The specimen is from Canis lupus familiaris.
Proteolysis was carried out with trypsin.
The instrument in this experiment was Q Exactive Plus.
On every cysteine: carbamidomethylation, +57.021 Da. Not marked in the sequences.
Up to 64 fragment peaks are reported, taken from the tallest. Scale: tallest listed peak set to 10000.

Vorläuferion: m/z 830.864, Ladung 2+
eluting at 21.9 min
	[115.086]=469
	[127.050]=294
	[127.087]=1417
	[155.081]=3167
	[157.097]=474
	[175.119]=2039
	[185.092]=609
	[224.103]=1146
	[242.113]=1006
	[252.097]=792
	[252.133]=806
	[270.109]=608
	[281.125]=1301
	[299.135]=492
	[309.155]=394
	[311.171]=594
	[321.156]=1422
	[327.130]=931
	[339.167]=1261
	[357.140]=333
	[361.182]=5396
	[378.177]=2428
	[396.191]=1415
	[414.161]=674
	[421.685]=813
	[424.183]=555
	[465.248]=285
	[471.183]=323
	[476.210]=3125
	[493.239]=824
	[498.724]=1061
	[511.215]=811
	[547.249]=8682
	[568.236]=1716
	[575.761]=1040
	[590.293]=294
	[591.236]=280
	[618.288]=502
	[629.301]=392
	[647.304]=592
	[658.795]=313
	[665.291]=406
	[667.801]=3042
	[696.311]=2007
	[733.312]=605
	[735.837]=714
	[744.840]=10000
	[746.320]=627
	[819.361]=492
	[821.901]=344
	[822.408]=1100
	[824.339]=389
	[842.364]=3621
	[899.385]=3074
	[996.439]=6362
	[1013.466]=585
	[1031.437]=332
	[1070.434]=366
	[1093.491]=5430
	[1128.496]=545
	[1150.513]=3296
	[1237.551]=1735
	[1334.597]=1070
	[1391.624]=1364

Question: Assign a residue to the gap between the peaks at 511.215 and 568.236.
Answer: The step is 57.021; glycine (G) has residue mass 57.021 and matches it.

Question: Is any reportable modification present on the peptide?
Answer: No modification to report.

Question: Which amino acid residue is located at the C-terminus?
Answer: Arginine, i.e. R.

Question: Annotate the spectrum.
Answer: y1 +R (175.119) | y3 +GE (361.182) | y4 +D (476.210) | y5 +D (591.236) | y8 +PPG (842.364) | y9 +G (899.385) | y10 +P (996.439) | y10(2+) (498.724) | y11 +P (1093.491) | y11(2+) (547.249) | y12 +G (1150.513) | y12(2+) (575.761) | y13 +S (1237.551) | y14 +P (1334.597) | y14(2+) (667.801) | y15 +G (1391.624) | y15(2+) (696.311) | y16(2+) +P (744.840) | b3 +GDP (270.109) | b4 +G (327.130) | b5 +P (424.183) | b6 +S (511.215) | b7 +G (568.236) | b8 +P (665.291) | b10 +PG (819.361) | b12 +PP (1013.466) | y14-H2O(2+) (658.795) | y16-H2O(2+) (735.837) | b3-H2O (252.097) | a3 (242.113) | a4 (299.135) | int(PG-CO) (127.087) | int(PG) (155.081) | int(PS-CO) (157.097) | int(PS) (185.092) | int(PGP) (252.133) | int(GPPG) (309.155) | int(PGPS) (339.167) | int(PGPSGP) (493.239)

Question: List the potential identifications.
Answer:
1. GDPGPSGPPGPPGDDGER: 0.99

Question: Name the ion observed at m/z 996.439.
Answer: The peak at m/z 996.439 comes from y10, that is, the last 10 residues (PGPPGDDGER), charge 1+.

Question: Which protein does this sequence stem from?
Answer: Fibrillar collagen NC1 domain-containing protein (A0A8C0P7S8), residues 648 to 665; the same sequence is also encoded elsewhere (other genes: 8).

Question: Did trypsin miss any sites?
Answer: The peptide contains none.